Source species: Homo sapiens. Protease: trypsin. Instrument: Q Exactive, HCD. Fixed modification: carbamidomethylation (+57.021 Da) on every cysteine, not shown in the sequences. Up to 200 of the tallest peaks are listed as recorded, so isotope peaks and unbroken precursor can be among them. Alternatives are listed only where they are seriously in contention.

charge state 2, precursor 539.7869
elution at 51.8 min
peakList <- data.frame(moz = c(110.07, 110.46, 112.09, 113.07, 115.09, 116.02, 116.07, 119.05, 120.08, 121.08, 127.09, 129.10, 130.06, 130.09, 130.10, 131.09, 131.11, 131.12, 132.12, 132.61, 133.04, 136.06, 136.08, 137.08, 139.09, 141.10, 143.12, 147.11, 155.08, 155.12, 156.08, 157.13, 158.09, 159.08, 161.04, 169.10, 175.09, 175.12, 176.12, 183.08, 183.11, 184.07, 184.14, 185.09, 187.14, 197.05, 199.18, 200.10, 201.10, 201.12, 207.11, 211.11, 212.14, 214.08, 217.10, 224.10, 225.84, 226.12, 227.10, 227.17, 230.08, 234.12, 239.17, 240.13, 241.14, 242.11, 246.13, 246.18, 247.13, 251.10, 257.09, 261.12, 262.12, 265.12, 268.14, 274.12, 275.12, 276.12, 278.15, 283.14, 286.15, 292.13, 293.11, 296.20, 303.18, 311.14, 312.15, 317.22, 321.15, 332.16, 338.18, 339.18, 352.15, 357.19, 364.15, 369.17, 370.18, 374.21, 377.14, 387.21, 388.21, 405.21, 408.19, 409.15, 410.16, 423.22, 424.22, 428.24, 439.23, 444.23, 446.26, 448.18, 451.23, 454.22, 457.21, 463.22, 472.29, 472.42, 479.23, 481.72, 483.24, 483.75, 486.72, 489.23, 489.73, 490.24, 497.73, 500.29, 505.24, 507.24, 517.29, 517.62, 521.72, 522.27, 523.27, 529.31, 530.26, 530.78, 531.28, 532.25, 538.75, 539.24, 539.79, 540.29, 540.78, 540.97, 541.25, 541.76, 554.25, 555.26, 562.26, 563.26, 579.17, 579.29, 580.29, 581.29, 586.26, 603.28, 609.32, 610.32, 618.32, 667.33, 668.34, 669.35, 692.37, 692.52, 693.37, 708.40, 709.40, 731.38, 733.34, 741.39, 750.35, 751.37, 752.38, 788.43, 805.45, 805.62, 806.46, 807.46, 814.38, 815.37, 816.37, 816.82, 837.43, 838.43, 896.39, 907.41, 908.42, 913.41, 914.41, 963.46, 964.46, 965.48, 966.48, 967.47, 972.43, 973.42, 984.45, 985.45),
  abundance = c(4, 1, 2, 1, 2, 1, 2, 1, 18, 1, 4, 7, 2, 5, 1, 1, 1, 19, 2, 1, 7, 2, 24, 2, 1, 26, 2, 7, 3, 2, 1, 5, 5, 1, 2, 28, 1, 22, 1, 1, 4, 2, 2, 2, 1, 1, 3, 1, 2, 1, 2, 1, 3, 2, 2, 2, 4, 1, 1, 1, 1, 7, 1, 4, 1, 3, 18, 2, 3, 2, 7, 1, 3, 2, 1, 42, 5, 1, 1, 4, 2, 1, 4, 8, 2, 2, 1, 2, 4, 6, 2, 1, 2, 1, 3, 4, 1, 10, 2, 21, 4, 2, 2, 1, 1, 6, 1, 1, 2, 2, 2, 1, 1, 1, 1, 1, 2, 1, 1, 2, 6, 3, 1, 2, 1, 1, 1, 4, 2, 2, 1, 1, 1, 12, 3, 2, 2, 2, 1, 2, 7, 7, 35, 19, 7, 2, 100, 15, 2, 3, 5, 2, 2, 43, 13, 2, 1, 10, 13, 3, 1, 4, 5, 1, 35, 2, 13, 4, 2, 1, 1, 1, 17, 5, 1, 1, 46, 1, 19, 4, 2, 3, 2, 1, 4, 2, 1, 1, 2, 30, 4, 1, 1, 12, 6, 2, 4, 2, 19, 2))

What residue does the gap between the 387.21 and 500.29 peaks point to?
A residue mass of 113.08, that of leucine or isoleucine (L/I), matches the observed gap of 113.08.

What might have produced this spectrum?
ICLLGPSYR
Certainty: 0.99

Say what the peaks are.
175.12 -> y1 | 338.18 -> y2 | 522.27 -> y4 | 579.29 -> y5 | 692.37 -> y6 | 805.45 -> y7 | 965.48 -> y8 | 483.24 -> y8^2+ | 274.12 -> b2 | 387.21 -> b3 | 500.29 -> b4 | 741.39 -> b7 | 158.09 -> y1-NH3 | 321.15 -> y2-NH3 | 408.19 -> y3-NH3 | 505.24 -> y4-NH3 | 562.26 -> y5-NH3 | 788.43 -> y7-NH3 | 246.13 -> a2 | 472.29 -> a4 | 530.78 -> prec-H2O^2+ | 539.79 -> prec^2+ | 127.09 -> int(GP-CO) | 155.08 -> int(GP) | 185.09 -> int(PS) | 199.18 -> int(LL-CO) | 224.10 -> int(GPS-H2O) | 227.17 -> int(LL) | 242.11 -> int(GPS) | 251.10 -> int(SY) | 444.23 -> int(CLLG) | 112.09 -> Imm-R-NH3 | 133.04 -> Imm-C(cam) | 136.08 -> Imm-Y | 137.08 -> Imm-Y isotope | 176.12 -> y1 isotope | 247.13 -> a2 isotope | 275.12 -> b2 isotope | 388.21 -> b3 isotope | 483.75 -> y8^2+ isotope | 523.27 -> y4 isotope | 531.28 -> prec-H2O^2+ isotope | 540.29 -> prec^2+ isotope | 563.26 -> y5-NH3 isotope | 580.29 -> y5 isotope | 581.29 -> y5 2nd isotope | 693.37 -> y6 isotope | 806.46 -> y7 isotope | 807.46 -> y7 2nd isotope | 966.48 -> y8 isotope

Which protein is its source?
Bromodomain-containing protein 7 (BRD7, Q9NPI1), residues 573 to 581.

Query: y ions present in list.
y1, y2, y4, y5, y6, y7 and y8.